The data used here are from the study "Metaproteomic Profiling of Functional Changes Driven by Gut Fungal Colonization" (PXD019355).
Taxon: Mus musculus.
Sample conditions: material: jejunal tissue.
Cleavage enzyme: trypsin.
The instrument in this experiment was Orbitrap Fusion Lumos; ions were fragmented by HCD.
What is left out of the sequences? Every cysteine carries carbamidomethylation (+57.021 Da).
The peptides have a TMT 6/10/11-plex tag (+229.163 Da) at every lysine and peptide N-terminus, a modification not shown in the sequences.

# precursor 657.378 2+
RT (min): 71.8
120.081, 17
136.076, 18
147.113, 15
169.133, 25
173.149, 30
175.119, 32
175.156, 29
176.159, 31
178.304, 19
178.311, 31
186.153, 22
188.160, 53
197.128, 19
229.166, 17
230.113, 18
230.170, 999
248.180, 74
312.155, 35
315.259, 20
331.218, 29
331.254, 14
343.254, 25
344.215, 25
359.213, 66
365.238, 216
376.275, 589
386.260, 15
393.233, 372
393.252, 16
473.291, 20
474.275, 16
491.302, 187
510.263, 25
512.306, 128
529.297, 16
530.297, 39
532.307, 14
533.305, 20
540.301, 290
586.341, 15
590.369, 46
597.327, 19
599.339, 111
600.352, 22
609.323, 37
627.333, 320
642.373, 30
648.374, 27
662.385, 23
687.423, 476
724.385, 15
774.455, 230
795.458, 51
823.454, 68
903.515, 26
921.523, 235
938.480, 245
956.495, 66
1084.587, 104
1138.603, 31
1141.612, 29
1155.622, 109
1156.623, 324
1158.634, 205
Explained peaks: y1 +K (376.275); y2 +D (491.302); y3 +V (590.369); y4 +P (687.423); y4 2+ (344.215); y5 +S (774.455); y6 +F (921.523); b1 +Y (393.233); b2 +F (540.301); b3 +S (627.333); b4 +P (724.385); b5 +V (823.454); b6 +D (938.480); y2-H2O (473.291); y2-NH3 (474.275); y6-H2O (903.515); b3-H2O (609.323); a1 (365.238); a2 (512.306); a3 (599.339); a5 (795.458); prec-H2O 2+ (648.374); internal-PV-CO (169.133); internal-PV (197.128); internal-PVD (312.155); imm. F (120.081); imm. Y (136.076); whole tag (230.170)
Proposed peptides: {"YFSPVDK": "99%"}
Formula: C57[13C]8H98N10[15N]2O16
Calculated monoisotopic mass: 1312.7433 Da
Bonds covered: 6 of 6
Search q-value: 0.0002
Organism: Mus musculus
Precursor neutral mass: 1312.741 Da
Peptide ends: one end was not made by the enzyme